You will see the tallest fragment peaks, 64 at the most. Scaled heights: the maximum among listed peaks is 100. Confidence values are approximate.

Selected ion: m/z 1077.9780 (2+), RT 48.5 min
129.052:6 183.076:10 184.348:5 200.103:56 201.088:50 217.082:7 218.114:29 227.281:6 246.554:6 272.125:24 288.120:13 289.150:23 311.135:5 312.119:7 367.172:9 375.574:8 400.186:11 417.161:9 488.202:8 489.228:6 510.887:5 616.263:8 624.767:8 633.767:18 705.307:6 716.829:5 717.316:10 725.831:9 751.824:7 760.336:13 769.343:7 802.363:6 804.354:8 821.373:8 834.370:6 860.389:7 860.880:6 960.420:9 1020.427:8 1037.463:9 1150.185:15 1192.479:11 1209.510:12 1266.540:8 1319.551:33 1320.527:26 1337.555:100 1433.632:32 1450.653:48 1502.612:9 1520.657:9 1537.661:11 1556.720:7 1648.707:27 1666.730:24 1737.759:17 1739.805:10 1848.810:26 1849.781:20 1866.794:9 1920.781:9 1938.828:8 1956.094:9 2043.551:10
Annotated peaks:
ion	m/z
y2	218.114
y3	289.150
y5	489.228
y7	705.307
b3	367.172
b7	821.373
b9	1037.463
b11	1209.510
b12	1266.540
b12^2	633.767
b13	1337.555
b14	1450.653
b14^2	725.831
b15	1537.661
b15^2	769.343
b16	1666.730
b17	1737.759
b18	1866.794
y2-H2O	200.103
y2-NH3	201.088
y3-NH3	272.125
y4-H2O	400.186
b7-NH3	804.354
b9-NH3	1020.427
b11-NH3	1192.479
b12-H2O^2	624.767
b13-H2O	1319.551
b13-NH3	1320.527
b14-NH3	1433.632
b14-H2O^2	716.829
b14-NH3^2	717.316
b15-NH3	1520.657
b15-H2O^2	760.336
b16-H2O	1648.707
b17-H2O^2	860.389
b17-NH3^2	860.880
b18-H2O	1848.810
b18-NH3	1849.781
b19-NH3	1920.781
b19-H2O^2	960.420
int(DT)	217.082
int(SEA)	288.120
int(SEAE)	417.161
Proposed sequence: QTHPELDTDGDGALSEAEAQA
Estimated confidence: 99%
Modified residues: none; Elemental formula: C87H135N25O39; Calculated monoisotopic mass: 2153.9349 Da; Precursor error: +3.0 ppm; Backbone bonds with an ion: 12 of 20

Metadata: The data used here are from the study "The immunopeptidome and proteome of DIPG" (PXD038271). The biological material was derived from Homo sapiens. Recorded for this sample: strain: SU-DIPG38; material: cultured cells; health: diffuse intrinsic pontine glioma; medium: tumor stem medium; extract: HLA-A2 peptide pull-down (BB7.2); method: Q Exactive Plus, nanoLC-MS/MS DDA. The peptides were measured without protease digestion.